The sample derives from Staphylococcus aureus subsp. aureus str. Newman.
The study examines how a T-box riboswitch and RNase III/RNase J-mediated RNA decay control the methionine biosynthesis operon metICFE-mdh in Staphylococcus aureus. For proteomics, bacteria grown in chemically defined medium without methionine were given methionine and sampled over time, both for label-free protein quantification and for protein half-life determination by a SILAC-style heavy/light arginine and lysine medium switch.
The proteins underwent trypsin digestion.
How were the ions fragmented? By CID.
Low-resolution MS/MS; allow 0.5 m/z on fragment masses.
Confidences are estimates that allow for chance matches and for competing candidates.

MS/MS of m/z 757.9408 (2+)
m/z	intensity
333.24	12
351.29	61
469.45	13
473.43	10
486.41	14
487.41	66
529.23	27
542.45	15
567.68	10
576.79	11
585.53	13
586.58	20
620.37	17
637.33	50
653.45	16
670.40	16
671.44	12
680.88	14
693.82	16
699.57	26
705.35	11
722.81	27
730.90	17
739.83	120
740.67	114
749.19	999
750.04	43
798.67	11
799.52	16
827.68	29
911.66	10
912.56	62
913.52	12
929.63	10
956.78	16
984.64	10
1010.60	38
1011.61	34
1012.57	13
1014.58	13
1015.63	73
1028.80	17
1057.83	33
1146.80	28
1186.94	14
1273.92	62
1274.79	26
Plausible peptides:
* QLSETEQLVK[Label:13C(6)15N(2)]PVK[Label:13C(6)15N(2)]: 0.99
Precursor mass error: -1.1 ppm
Matched intensity: 64%
Cleavages seen: 7 of 12
Protein match: Phosphoribosylaminoimidazole-succinocarboxamide synthase (purC, A6QFS5)
Location: 70-82
Neutral mass: 1513.867 Da
Stretches of unproven order: Q1-L2, S3-E4, T5-E6, P11-K13
Explained peaks:
mz,ion
351.29,y(3)
487.41,y(4)
586.58,y(5)
699.57,y(6)
749.19,precursor-H2O^2
827.68,y(7)
912.56,b(8)-NH3
913.52,b(8)-NH3 iso1
1010.60,b(9)-H2O
1057.83,y(9)
1146.80,b(10)-H2O
1273.92,y(11)
1274.79,y(11) iso1